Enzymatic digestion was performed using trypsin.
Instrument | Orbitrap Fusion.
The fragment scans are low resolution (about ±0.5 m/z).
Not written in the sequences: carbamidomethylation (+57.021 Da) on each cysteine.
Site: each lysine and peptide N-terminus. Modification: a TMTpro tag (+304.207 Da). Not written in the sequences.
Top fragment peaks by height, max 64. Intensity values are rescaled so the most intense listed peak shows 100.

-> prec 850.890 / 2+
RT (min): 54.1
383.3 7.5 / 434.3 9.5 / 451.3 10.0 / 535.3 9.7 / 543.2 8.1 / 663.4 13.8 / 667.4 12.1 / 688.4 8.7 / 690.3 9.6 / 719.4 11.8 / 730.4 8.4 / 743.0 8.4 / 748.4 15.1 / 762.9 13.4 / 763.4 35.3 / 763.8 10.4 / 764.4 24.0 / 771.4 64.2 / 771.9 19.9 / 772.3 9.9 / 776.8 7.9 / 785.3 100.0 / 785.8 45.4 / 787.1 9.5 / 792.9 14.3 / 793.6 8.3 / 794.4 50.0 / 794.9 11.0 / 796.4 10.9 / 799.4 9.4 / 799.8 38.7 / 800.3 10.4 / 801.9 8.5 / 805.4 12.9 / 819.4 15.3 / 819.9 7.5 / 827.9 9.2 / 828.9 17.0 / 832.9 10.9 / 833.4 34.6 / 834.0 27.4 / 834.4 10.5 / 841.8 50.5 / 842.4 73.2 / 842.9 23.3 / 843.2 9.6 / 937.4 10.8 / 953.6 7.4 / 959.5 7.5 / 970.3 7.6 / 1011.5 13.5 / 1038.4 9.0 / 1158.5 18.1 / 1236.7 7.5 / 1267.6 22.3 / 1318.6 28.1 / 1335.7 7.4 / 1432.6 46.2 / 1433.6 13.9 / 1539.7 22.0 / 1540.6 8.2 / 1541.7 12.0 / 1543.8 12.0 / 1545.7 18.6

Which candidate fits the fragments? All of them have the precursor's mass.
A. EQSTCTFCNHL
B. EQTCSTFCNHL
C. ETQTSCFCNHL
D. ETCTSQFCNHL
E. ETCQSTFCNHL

Option C, ETQTSCFCNHL. Looking at matched b and y ions, we get 10 for A, 12 for B, 15 for C, 12 for D and 11 for E.

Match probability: 0.99
Annotation:
- y3, 383.3
- y4, 543.2
- y5, 690.3
- y7, 937.4
- y8, 1038.4
- y10, 1267.6
- b1, 434.3
- b2, 535.3
- b3, 663.4
- b4, 764.4
- b6, 1011.5
- b7, 1158.5
- b8, 1318.6
- b9, 1432.6
- b10^2+, 785.3
- b5-18, 833.4
- a10, 1541.7
- p-18^2+, 842.4
- b9 M+1, 1433.6